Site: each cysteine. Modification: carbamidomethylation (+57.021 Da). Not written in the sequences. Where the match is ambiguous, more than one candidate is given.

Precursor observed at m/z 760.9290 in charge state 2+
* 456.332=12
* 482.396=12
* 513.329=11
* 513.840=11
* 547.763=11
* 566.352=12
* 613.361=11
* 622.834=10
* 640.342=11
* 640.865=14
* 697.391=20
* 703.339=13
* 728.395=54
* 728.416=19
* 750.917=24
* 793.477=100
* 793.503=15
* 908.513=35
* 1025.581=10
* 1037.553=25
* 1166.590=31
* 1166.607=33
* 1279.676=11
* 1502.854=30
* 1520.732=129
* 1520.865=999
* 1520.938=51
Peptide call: KLLEEDPTLVHAR [very likely, 90%]
Modifications: none; Formula: C67H113N19O21; Calculated mass: 1519.8358 Da; Mass error: +5.0 ppm; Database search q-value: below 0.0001; Source protein: Serine/threonine-protein kinase VIK (VIK, Q9XI87); Protein's organism: Arabidopsis thaliana; Residues whose order the peaks leave open: K1-L2, P7-R13
Explained peaks:
* 793.477 = y7
* 908.513 = y8
* 1037.553 = y9
* 1166.590 = y10
* 1279.676 = y11
* 640.342 = y11(2+)
* 613.361 = b5
* 728.395 = b6
* 1520.865 = precursor

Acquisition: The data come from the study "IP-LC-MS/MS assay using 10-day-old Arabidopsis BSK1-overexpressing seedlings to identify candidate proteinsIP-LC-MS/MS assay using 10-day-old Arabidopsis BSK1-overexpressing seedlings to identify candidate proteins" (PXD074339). The sample was obtained from Arabidopsis thaliana. Sample details: material: seedlings; time: 10 days; extract: anti-GFP immunoprecipitation. Digestion: trypsin. Spectra from timsTOF Pro, fragmentation method CID.